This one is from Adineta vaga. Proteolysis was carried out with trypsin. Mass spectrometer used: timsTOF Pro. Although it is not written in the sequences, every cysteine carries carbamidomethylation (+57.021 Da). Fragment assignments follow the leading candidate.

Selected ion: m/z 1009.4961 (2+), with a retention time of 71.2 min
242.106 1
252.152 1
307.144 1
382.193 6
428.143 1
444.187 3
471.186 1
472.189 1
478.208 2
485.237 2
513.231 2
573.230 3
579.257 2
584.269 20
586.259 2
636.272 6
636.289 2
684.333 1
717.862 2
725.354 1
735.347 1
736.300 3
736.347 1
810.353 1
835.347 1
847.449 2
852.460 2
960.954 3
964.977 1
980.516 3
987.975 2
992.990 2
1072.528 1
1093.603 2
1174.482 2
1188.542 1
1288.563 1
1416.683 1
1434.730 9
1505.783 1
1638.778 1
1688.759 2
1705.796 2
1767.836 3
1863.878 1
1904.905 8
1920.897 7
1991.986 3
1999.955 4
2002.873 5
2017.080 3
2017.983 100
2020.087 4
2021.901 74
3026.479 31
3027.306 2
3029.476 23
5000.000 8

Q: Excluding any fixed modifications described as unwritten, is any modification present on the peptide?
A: Nope.

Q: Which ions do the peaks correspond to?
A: y7+ 852.460 | y8+ +Q 980.516 | y9+ +L 1093.603 | y12+ +PED 1434.730 | y12++ 717.862 | y13+ +A 1505.783 | y15+ +MM 1767.836 | y16+ +H 1904.905 | b3+ +LHM 382.193 | b4+ +M 513.231 | b5+ +A 584.269 | b7+ +PE 810.353 | a4+ 485.237 | prec+ 2017.983

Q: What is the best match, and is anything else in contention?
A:
#1 LHMMAPEDLQNFTTLTR (very high)